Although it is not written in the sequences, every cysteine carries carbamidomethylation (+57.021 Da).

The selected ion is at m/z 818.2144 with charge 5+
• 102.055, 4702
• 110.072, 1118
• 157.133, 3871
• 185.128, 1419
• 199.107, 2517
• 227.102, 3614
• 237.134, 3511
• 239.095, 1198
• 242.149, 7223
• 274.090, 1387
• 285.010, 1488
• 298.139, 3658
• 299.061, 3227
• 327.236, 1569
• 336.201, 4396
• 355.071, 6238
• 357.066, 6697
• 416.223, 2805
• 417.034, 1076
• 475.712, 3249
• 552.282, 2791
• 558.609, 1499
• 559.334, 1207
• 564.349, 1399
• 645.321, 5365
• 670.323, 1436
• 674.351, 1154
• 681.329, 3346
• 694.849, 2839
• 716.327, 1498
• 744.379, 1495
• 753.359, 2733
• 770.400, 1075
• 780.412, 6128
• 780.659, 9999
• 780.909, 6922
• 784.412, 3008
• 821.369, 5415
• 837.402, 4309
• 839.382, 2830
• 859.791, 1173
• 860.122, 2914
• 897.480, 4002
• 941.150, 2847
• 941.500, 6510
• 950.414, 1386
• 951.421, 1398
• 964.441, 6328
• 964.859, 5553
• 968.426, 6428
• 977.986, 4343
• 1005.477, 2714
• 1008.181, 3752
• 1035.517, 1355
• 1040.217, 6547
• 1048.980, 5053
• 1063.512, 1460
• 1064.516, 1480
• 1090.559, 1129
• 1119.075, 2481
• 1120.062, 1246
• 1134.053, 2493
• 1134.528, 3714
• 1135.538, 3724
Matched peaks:
- imm(E), 102.055
- imm(H), 110.072
- b2, 237.134
- int(PEA), 298.139
- b3, 336.201
- b9-H2O++, 475.712
- b5, 552.282
- y16+++, 558.609
- y5, 559.334
- int(PEAMLQ), 670.323
- y6, 674.351
- b6, 681.329
- y13-NH3++, 716.327
- y14++, 753.359
- b8-H2O, 821.369
- y16++, 837.402
- b8, 839.382
- y25+++, 859.791
- y25+++ iso1, 860.122
- y26+++, 897.480
- y27+++, 941.150
- b9-H2O, 950.414
- b9-H2O iso1, 951.421
- y28+++, 964.859
- b9, 968.426
- y19++, 977.986
- y30+++, 1040.217
- y21++, 1090.559
- y22++, 1119.075
Best hit: VHVSEEGTEPEAMLQVLGPKPALPAGTEDTAKEDAANRK with an M+1 precursor (prob. 90%)
Chemical formula: C174H285N49O62S
Explained intensity: 42%
Bonds covered: 17 of 38
Protein match: Gelsolin (GSN, P06396)
Position in protein: 258-296
Taxon: Homo sapiens
Precursor neutral mass: 4086.036 Da (M+1 peak)
Stretches of unproven order: V1-H2, S4-E5, G7-T8, P10-E11, Q15-L17, P19-K20, P21-L23, P24-A25, G26-E33, A35-K39

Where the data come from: Sample species: Homo sapiens. Experimental condition: material: cerebrospinal fluid; method: label-free nanoLC-MS/MS, Q Exactive DDA Top12. Fragmentation = HCD.